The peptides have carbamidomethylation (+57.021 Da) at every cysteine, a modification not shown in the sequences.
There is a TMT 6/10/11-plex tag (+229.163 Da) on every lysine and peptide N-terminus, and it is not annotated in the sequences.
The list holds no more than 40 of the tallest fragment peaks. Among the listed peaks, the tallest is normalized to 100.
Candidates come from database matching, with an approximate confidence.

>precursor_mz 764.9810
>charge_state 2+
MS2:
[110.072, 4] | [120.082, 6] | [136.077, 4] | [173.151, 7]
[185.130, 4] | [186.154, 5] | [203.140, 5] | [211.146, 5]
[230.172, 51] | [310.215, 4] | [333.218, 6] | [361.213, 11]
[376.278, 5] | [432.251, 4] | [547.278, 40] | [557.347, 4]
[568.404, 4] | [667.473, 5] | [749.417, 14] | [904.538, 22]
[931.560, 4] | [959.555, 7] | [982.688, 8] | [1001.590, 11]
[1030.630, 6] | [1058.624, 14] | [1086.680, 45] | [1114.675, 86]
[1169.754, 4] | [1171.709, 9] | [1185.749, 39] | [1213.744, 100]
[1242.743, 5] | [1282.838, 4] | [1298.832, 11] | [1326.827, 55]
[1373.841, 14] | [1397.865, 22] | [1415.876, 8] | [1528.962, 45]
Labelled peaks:
y2+ +AL	203.140
y7+	982.688
b1+ +M	361.213
b2+ +A	432.251
b3+ +D	547.278
b4+ +K	904.538
b5+ +P	1001.590
b6+ +L	1114.675
b7+ +V	1213.744
b8+ +L	1326.827
b9+ +A	1397.865
y2-H2O+	185.130
a1+	333.218
a6+	1086.680
a7+	1185.749
a8+	1298.832
prec+	1528.962
int(PL)	211.146
int(PLV)	310.215
int(KPL)	568.404
int(KPLV)	667.473
intact tag	230.172
Top hit: MADKPLVLAL (confident, 99%)
PTMs: only the fixed ones
Chemical formula: C65[13C]8H127N13[15N]2O17S
Calculated mass: 1527.9464 Da
Error: +0.7 ppm
Explained intensity: 82%
Bonds covered: 9 of 9
From protein: Malic enzyme (NAD-binding) (maeA, Q0K6Z3)
Residues: 292-301

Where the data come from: Sample source (organism): Cupriavidus necator H16. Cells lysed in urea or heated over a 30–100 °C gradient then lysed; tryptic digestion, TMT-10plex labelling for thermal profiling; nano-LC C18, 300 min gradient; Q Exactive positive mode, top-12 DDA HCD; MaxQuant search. The sample: strain: H16; material: cells. Digestion: trypsin. The mass spectrometer was Q Exactive. The peak lists were processed by MaxQuant, which moves fragments of known charge to their 1+ m/z.